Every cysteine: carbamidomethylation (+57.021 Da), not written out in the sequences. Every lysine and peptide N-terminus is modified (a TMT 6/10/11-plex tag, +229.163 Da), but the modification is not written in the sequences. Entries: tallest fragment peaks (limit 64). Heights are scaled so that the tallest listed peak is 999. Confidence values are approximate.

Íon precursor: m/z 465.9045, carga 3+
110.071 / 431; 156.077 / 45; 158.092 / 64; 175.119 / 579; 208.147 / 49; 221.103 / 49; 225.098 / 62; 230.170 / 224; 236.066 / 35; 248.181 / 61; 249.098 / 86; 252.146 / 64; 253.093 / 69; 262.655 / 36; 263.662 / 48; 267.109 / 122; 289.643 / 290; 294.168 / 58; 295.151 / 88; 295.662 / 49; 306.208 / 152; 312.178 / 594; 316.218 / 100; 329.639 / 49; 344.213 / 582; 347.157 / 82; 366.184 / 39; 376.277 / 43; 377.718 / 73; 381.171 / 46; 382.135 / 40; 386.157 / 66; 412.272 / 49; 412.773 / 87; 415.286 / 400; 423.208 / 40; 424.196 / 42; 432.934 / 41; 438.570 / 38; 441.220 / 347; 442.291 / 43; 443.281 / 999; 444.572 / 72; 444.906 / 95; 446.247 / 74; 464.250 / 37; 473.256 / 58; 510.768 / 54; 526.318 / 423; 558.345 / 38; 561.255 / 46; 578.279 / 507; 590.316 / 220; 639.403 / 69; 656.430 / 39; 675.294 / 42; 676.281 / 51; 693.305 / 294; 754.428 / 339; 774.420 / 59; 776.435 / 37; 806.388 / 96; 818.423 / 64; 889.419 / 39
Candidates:
1. NVM(ox)IDHEHR (0.99)
Modifications: oxidation on M3
Error: -0.8 ppm
Intensity explained: 83%
Observed mass: 1394.692 Da
Stretches of unproven order: none
Assignments:
ion	m/z
y1	175.119
y2	312.178
y3	441.220
y4	578.279
y4++	289.643
y5	693.305
y5++	347.157
y6	806.388
b1	344.213
b2	443.281
b3	590.316
b5	818.423
y1-NH3	158.092
y2-H2O	294.168
y2-NH3	295.151
y3-H2O	423.208
y3-NH3	424.196
y4-NH3	561.255
y5-H2O	675.294
y5-NH3	676.281
b3-CH4SO	526.318
b4-CH4SO	639.403
b5-CH4SO	754.428
a1	316.218
a2	415.286
parent-CH4SO+++	444.572
int(DH-CO)	225.098
int(HE-H2O)	249.098
int(DH)	253.093
int(HE)	267.109
int(DHE)	382.135
imm(H)	110.071
whole tag	230.170
parent-CH4SO+++ iso1	444.906

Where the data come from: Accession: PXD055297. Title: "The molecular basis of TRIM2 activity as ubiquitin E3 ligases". The study's record names Homo sapiens and Mus musculus. Conditions of this sample: method: TMT isobaric labelling, high pH reversed-phase fractionation, nanoLC-MS/MS DDA; fraction: fraction 7. Digestion of the proteins employed trypsin. Precursors were fragmented using HCD.